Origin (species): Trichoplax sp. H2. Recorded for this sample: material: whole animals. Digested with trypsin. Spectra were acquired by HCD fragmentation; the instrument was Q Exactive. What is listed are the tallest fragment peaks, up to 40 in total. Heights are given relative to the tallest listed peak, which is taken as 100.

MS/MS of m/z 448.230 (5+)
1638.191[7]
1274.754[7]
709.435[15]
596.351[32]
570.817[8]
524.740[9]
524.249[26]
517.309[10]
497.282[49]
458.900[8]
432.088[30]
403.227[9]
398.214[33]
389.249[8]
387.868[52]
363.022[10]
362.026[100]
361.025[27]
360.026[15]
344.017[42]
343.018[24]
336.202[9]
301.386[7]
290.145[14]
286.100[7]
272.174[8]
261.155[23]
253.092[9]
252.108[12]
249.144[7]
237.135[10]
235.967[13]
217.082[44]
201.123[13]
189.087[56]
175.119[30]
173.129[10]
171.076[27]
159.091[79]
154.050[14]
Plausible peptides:
#1 SEVTEHDKSESLWLVVHNK: fairly confident
Molecular formula: C98H153N27O33
Monoisotopic mass: 2236.1124 Da
Bond coverage: 6 of 18
Order not shown by the fragments: S1-E2, V3-W13, N18-K19
Assigned peaks:
| m/z | ion |
|---|---|
| 159.091 | immonium W |
| 189.087 | a2 |
| 497.282 | y4 |
| 217.082 | b2 |
| 398.214 | y3 |
| 596.351 | y5 |
| 261.155 | y2 |
| 709.435 | y6 |
| 336.202 | internal-VVH |
| 249.144 | y4^2 |